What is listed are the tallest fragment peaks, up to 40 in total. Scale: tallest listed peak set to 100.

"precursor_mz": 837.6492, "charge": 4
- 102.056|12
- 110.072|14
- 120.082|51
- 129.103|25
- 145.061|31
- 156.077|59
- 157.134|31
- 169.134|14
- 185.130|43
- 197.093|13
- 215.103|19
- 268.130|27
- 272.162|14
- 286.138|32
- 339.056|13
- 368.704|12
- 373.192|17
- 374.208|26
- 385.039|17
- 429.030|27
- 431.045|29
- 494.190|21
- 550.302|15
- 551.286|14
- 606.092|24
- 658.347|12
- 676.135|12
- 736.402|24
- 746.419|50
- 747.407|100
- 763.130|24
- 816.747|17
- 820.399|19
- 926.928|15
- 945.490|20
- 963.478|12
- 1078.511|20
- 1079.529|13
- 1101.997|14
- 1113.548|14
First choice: LASPAFSEASKKAQEAM(ox)QSSGFDSEPVFN(deam)AAK, probability 0.50
Measured neutral mass: 3346.568 Da
Fragment ions: 102.056: imm E, 120.082: imm F, 129.103: y1-H2O+, 157.134: a2+, 185.130: b2+, 272.162: b3+, 374.208: y7++, 551.286: y5+, 747.407: y7+, 963.478: y9+, 1078.511: y10+

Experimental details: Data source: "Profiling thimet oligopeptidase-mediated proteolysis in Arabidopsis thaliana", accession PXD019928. The sample material stems from Arabidopsis thaliana. Experimental condition: strain: Col-0; material: leaf (rosette); genotype: wild type; time: 6 weeks; extract: TCA/acetone extract, SCX peptide enrichment. The digesting enzyme was trypsin. Data acquired on Q Exactive HF-X.